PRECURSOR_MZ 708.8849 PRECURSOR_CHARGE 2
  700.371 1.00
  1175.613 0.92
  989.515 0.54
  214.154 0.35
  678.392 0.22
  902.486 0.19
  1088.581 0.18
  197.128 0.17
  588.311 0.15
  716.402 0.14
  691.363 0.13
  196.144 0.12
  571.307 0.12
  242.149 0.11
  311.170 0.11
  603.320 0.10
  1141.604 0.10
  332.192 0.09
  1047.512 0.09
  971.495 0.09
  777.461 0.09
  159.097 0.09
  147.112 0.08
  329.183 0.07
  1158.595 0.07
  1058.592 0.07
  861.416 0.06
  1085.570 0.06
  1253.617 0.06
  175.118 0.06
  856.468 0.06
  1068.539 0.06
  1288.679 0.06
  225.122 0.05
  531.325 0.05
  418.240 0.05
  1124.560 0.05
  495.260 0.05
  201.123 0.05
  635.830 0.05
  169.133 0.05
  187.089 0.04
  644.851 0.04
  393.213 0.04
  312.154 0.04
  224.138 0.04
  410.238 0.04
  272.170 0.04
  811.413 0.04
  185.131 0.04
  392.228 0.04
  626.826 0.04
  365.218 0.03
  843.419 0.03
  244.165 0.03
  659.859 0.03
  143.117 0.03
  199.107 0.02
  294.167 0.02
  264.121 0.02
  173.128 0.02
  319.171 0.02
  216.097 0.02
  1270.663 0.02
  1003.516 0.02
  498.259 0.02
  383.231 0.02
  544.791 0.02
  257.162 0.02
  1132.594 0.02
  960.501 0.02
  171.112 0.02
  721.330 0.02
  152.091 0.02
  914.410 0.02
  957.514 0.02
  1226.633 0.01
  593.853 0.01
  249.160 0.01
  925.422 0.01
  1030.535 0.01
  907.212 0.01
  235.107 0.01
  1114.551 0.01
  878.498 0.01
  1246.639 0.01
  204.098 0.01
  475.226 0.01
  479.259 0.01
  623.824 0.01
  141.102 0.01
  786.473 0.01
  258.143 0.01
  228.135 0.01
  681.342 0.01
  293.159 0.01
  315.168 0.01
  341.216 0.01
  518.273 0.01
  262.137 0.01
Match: QISVSWLRDGQK
Confidence: 99%
Other possibilities: none close
Error: +2.2 ppm
Matched intensity: 65%
Peak labels:
y1+ 147.112
internal IS-CO 173.128
internal IS 201.123
a2+ 214.154
b2-H2O+ 224.138
b2-NH3+ 225.122
b2+ 242.149
y2-H2O+ 257.162
y2-NH3+ 258.143
b3-H2O+ 311.170
b3-NH3+ 312.154
y3-NH3+ 315.168
b3+ 329.183
y3+ 332.192
b4-H2O+ 410.238
y8++ 495.260
b5-NH3+ 498.259
y9++ 544.791
y10++ 588.311
y5+ 603.320
b11-H2O++ 626.826
b11++ 635.830
y11++ 644.851
prec-NH3++ 700.371
y6+ 716.402
y7+ 902.486
y8-H2O+ 971.495
y8+ 989.515
b9-NH3+ 1068.539
b9+ 1085.570
y9+ 1088.581
y10-NH3+ 1158.595
y10+ 1175.613
b11-NH3+ 1253.617

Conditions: Organism of origin: Arabidopsis thaliana. The digestion used trypsin.